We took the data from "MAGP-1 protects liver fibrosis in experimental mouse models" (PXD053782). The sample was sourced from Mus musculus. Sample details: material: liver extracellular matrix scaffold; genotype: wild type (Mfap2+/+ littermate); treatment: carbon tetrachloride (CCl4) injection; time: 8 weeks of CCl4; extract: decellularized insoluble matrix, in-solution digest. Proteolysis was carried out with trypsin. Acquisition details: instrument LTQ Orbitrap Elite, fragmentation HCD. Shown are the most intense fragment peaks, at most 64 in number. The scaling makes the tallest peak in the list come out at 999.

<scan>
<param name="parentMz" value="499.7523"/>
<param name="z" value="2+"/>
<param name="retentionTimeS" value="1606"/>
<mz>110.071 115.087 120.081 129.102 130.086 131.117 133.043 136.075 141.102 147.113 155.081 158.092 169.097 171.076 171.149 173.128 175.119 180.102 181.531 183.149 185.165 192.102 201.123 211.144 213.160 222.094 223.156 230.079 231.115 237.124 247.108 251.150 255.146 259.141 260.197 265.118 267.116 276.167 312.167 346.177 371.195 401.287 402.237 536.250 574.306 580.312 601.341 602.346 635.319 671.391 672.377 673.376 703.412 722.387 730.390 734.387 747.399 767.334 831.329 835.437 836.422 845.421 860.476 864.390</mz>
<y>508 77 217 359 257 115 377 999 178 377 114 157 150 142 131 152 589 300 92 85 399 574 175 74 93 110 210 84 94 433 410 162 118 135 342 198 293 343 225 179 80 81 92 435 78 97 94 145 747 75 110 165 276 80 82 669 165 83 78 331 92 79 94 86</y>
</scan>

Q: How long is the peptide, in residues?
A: It has 8 residues.

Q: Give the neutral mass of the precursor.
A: The expression (m/z − 1.00728) × 2 evaluates to 997.490 Da.

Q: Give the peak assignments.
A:
  136.075 imm(Y)
  158.092 y1-17
  175.119 y1
  237.124 a2
  247.108 b2-18
  259.141 y2-17
  265.118 b2
  276.167 y2
  346.177 b3-18
  536.250 y4
  635.319 y5
  734.387 y6
  835.437 y7

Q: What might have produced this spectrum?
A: YTVVMETR (almost certain, 99%)

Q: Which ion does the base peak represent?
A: m/z 136.075, ion imm(Y), the immonium ion of tyrosine.

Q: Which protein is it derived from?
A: Neutrophil cytosol factor 2 (Ncf2, O70145), residues 359 to 366.

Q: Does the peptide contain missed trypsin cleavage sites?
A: None were missed.